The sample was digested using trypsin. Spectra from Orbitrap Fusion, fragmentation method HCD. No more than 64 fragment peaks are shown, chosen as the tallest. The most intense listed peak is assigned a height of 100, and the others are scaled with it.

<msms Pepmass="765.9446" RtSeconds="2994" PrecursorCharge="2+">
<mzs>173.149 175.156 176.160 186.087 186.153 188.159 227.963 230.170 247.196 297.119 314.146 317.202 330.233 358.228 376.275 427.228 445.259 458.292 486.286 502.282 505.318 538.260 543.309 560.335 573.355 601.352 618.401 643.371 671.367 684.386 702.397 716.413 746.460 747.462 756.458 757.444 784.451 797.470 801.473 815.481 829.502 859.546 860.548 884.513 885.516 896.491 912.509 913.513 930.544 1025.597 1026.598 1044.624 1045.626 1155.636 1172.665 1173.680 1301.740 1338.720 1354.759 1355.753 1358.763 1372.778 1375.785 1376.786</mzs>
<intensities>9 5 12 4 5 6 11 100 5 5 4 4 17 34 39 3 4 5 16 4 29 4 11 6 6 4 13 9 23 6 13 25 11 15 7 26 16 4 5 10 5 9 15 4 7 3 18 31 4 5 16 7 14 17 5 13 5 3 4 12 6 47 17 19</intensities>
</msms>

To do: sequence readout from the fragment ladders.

Precursor m/z = 765.9446, charge = 2+, neutral mass = 1529.875 Da.

The y ions, taken from the C-terminus, build up from water plus a proton (19.018):
y1 376.275: +357.257 = K(+229.16)
y2 505.318: +129.043 = E
y4 716.413: +211.095 = possibly N + P (order not shown)
y5 829.502: +113.089 = L/I
y6 930.544: +101.042 = T
Delta (MH+ - last y): 600.34 = an unassigned stretch

Take a proton (1.007) as the start and read the b series from the N-terminus:
b1 317.202: +316.195 = S with the terminal +229.16
b2 445.259: +128.057 = Q
b3 502.282: +57.023 = G
b4 601.352: +99.070 = V
b5 702.397: +101.045 = T
b6 815.481: +113.084 = L/I

Putting the steps together: (+229.16)-SQGVTL[gap 211.095]EK(+229.16). This is not a full sequence. I and L are not distinguished.

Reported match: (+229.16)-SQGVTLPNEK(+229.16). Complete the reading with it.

211.095 = PN (calculated 211.096)
Peptide mass: 1529.882 Da (calculated).

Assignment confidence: 99%
Peak identities: {"376.275": "y(1) +K(+229.16)", "505.318": "y(2) +E", "716.413": "y(4) +PN", "829.502": "y(5) +L", "930.544": "y(6) +T", "317.202": "b(1) +(+229.16)-S", "445.259": "b(2) +Q", "502.282": "b(3) +G", "601.352": "b(4) +V", "702.397": "b(5) +T", "815.481": "b(6) +L", "913.513": "y(6)-NH3", "684.386": "b(5)-H2O", "797.470": "b(6)-H2O", "573.355": "a(4)", "230.170": "cleaved tag"}